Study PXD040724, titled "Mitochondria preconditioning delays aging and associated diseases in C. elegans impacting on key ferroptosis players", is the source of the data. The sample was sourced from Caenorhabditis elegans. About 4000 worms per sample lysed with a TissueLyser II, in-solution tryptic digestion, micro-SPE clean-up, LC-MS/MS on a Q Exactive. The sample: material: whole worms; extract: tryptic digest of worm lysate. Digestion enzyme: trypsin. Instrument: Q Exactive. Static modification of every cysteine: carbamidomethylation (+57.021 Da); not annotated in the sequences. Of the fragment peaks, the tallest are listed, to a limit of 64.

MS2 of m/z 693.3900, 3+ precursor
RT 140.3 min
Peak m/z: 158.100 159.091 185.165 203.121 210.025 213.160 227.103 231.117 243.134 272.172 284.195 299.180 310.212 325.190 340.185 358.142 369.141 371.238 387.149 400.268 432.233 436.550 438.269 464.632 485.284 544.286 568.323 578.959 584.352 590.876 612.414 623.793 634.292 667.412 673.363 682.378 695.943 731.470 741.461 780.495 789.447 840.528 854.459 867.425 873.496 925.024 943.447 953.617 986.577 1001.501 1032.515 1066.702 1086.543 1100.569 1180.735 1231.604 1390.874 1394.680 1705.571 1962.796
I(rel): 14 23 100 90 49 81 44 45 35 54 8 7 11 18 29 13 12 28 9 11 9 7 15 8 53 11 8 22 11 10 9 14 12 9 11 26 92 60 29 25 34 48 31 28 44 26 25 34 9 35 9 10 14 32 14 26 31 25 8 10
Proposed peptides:
#1 MVEEQAPLNLIVELKVPR (0.99)
Mods: none
Molecular formula: C93H160N24O27S
Precursor mass error: -5.9 ppm
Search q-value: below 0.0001
Neutral mass: 2077.148 Da
Fragment matches: a2 = 203.121, b2 = 231.117, y2 = 272.172, int PLN = 325.190, int EEQ-18 = 369.141, y3 = 371.238, int EEQ = 387.149, int PLNL = 438.269, y10^2 = 590.876, y5 = 612.414, y12^2 = 695.943, y13^2 = 731.470, y6 = 741.461, y7 = 840.528, b15^2 = 854.459, y8 = 953.617, y9 = 1066.702, y10 = 1180.735, y12 = 1390.874